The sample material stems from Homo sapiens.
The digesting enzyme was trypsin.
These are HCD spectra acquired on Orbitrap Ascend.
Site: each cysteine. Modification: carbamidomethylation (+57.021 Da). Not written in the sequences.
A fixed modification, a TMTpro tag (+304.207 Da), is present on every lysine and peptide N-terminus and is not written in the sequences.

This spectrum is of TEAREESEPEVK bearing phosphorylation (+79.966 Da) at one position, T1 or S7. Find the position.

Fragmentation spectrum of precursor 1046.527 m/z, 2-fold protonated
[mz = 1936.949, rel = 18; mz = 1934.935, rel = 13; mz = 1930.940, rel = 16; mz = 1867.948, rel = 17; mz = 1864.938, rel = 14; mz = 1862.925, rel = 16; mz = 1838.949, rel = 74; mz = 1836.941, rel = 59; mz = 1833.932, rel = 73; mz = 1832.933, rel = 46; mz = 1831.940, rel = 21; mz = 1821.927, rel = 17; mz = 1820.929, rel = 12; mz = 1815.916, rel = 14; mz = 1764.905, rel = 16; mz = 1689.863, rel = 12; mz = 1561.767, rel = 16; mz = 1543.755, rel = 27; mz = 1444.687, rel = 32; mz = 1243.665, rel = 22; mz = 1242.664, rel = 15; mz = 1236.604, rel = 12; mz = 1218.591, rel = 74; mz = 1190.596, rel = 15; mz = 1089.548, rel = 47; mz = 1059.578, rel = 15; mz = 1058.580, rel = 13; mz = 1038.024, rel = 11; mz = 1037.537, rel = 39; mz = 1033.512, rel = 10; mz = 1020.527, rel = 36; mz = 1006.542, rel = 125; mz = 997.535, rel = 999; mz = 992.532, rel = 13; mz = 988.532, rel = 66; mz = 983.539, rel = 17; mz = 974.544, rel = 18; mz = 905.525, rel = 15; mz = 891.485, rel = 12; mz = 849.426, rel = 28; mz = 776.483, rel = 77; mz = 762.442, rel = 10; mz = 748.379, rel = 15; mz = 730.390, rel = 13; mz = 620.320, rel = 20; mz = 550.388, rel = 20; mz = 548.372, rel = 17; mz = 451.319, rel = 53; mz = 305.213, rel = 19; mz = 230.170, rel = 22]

With the modification on S7 there is a fit to b4 at 762.442, b5 at 891.485 and b6 at 1020.527; with it on T1 there is not. The location is S7: TEAREES[Phospho]EPEVK.

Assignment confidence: almost certain
Marked peaks: 305.213 whole tag; 451.319 y1; 550.388 y2; 730.390 y10-98^2+; 762.442 b4; 776.483 y4; 891.485 b5; 905.525 y5; 974.544 y6-98; 992.532 a6; 997.535 precursor-98^2+; 1020.527 b6; 1089.548 b7-98; 1218.591 b8-98; 1444.687 b10-98; 1543.755 b11-98